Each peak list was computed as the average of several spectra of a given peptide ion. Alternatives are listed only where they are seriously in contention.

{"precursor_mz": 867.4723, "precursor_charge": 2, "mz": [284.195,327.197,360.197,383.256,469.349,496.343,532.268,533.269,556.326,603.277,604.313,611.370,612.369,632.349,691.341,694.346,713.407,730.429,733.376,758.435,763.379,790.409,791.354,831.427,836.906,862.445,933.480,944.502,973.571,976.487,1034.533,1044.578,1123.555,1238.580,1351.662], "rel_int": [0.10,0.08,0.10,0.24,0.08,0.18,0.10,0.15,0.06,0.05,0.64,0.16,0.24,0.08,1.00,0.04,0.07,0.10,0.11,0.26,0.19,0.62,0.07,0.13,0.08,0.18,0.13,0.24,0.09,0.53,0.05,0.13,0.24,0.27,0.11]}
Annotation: 360.197 y3; 604.313 y5; 691.341 y6; 790.409 y7; 976.487 y8; 1123.555 y9; 1238.580 y10; 1351.662 y11; 383.256 b4; 496.343 b5; 611.370 b6; 758.435 b7
Match: GLVLLDFWVSPFGQR
Estimated confidence: 99%
Runners-up: none
Theoretical neutral mass: 1732.9301 Da
Share of listed intensity explained: 63%
Bonds covered: 8 of 14

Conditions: In terms of species, the sample is from Zea mays. Fragment ions were generated by CID.